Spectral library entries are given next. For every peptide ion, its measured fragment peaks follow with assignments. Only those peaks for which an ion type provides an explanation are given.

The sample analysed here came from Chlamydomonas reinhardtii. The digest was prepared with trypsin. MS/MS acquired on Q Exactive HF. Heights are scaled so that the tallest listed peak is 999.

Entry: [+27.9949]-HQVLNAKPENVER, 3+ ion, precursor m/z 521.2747
110.072/18 H immonium
166.061/16 b1
175.119/19 y1
200.139/13 internal-AK
266.125/16 a2
276.110/12 b2-H2O
294.119/78 b2
341.146/13 internal-PEN
365.193/14 a3
375.177/13 b3-H2O
393.187/77 b3
440.213/13 internal-PENV
478.277/11 a4
488.258/20 b4-H2O
506.273/51 b4
515.599/11 precursor-NH3³⁺
517.273/70 y4
528.774/11 y9²⁺
585.314/22 y10²⁺
602.301/25 b5-H2O
620.314/45 b5
634.848/12 y11²⁺
646.316/88 y5
663.357/15 a6
673.337/45 b6-H2O
689.880/12 y12-H2O²⁺
691.349/47 b6
726.346/52 y6-NH3
743.368/999 y6
871.460/34 y7
Posterior probability: 0.90